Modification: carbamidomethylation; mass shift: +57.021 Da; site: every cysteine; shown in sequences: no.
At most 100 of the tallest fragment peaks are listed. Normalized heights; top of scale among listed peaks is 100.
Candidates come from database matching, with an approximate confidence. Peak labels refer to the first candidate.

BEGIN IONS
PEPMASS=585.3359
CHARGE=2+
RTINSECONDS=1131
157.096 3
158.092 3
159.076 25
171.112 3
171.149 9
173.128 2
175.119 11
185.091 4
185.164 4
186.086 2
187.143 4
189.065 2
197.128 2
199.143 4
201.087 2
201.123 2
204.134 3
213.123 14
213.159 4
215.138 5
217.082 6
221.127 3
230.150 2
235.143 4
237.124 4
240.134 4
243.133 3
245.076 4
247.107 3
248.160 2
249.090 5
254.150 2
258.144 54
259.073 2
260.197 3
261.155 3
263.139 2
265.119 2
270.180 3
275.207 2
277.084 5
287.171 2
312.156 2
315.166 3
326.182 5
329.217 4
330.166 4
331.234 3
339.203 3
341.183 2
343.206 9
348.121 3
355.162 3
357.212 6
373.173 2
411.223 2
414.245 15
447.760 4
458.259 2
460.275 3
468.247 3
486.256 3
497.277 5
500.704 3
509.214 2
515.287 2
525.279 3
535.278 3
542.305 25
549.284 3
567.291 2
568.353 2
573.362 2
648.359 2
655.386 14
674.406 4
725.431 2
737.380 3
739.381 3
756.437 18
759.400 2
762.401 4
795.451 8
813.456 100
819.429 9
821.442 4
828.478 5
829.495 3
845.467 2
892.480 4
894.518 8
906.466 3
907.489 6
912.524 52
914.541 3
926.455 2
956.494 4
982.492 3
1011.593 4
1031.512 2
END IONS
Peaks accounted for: y1 +R at 175.119 | y3 +PA at 343.206 | y4 +A at 414.245 | y5 +Q at 542.305 | y6 +I at 655.386 | y8 +GT at 813.456 | y9 +V at 912.524 | y10 +V at 1011.593 | b2 +SA at 159.076 | b3 +V at 258.144 | b4 +V at 357.212 | y1-NH3 at 158.092 | y3-NH3 at 326.182 | y5-NH3 at 525.279 | y8-H2O at 795.451 | y9-H2O at 894.518 | y9-H2O 2+ at 447.760 | b3-H2O at 240.134 | b4-H2O at 339.203 | b10-NH3 at 907.489 | a3 at 230.150 | a4 at 329.217 | internal VG at 157.096 | internal AV at 171.112 | internal VV-CO at 171.149 | internal TI-CO at 187.143 | internal TI-H2O at 197.128 | internal VV at 199.143 | internal TI at 215.138 | internal AVV at 270.180
Peptide call: SAVVGTIQAPAR - 0.99
PTMs: none; Formula: C50H88N16O16; Calculated mass: 1168.6564 Da; Error: +0.7 ppm; Intensity explained: 63%; Precursor neutral mass: 1168.657 Da; Specificity: one end was not made by the enzyme; Order taken from the database: S1-A2, G5-T6, P10-A11

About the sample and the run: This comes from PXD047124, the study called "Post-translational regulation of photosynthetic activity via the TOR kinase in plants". The biological source of the sample is Nicotiana benthamiana. Recorded for this sample: material: leaf; treatment: biotin labelling; time: 30 min; extract: streptavidin enrichment of biotinylated proteins. Proteolysis: trypsin. Peptides were fragmented with HCD and the spectra were recorded on Q Exactive.